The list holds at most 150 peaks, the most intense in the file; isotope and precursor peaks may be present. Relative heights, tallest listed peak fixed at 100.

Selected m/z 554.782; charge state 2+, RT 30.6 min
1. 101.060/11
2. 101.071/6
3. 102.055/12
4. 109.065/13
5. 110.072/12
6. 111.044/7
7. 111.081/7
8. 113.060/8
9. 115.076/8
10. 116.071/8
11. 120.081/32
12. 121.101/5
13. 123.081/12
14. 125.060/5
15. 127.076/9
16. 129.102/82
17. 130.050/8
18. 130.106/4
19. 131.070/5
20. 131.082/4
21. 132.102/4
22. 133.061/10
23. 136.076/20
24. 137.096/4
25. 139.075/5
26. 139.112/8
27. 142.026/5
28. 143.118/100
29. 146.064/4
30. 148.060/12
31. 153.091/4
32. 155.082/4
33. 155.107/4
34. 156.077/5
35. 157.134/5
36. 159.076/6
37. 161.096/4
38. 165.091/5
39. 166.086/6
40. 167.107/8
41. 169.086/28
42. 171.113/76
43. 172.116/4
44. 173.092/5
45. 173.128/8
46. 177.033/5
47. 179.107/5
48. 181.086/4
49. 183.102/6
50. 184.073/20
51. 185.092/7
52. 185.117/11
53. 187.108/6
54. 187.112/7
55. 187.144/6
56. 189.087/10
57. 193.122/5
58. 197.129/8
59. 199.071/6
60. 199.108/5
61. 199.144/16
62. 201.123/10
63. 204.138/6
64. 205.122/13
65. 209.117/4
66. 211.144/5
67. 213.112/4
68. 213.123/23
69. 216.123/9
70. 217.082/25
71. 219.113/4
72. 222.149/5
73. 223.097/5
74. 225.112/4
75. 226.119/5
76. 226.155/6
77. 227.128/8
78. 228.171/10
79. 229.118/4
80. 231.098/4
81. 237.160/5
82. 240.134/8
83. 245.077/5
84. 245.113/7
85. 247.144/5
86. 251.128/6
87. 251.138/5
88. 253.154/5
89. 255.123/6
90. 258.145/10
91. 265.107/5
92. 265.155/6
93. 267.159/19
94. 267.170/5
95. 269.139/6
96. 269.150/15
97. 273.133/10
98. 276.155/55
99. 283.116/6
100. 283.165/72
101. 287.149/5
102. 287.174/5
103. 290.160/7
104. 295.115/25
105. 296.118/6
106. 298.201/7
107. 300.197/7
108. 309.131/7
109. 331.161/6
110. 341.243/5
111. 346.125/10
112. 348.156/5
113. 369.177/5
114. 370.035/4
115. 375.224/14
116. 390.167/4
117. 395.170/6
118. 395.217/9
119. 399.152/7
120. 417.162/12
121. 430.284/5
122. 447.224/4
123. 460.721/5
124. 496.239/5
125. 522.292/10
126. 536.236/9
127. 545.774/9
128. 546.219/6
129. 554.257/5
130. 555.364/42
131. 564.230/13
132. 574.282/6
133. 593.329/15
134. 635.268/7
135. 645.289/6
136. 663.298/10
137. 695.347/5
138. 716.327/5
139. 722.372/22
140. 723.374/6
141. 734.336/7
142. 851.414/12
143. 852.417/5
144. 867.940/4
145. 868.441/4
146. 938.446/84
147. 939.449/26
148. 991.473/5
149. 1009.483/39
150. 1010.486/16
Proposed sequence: VASEEAFVKE
Posterior probability: 99%
Mods: none; Molecular formula: C49H77N11O18; Theoretical neutral mass: 1107.5448 Da; Share of listed intensity explained: 38%; Bond coverage: 9 of 9; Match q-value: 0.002; Species: Mus musculus; Observed mass: 1107.549 Da; Order not fixed by the main ion series: none
Marked peaks:
* 102.055 = imm. E
* 120.081 = imm. F
* 130.050 = y1-H2O
* 143.118 = a2
* 148.060 = y1
* 171.113 = b2
* 172.116 = b2 iso1
* 240.134 = b3-H2O
* 258.145 = b3
* 276.155 = y2
* 346.125 = SEE internal
* 348.156 = EAF internal
* 369.177 = b4-H2O
* 375.224 = y3
* 417.162 = ASEE internal
* 447.224 = EAFV internal
* 460.721 = y8-H2O^2
* 496.239 = y9-H2O^2
* 522.292 = y4
* 545.774 = precursor-H2O^2
* 593.329 = y5
* 716.327 = b7-H2O
* 722.372 = y6
* 723.374 = y6 iso1
* 734.336 = b7
* 851.414 = y7
* 852.417 = y7 iso1
* 938.446 = y8
* 939.449 = y8 iso1
* 991.473 = y9-H2O
* 1009.483 = y9
* 1010.486 = y9 iso1

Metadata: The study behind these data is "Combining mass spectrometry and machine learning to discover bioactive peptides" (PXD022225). The sample was obtained from Mus musculus. Recorded for this sample: material: brain; strain: C57BL/KS; genotype: Lepr db/+; health: lean control; time: age 15 weeks. Keep in mind that nobody digested this sample with a protease before measuring it. Fragmentation | HCD.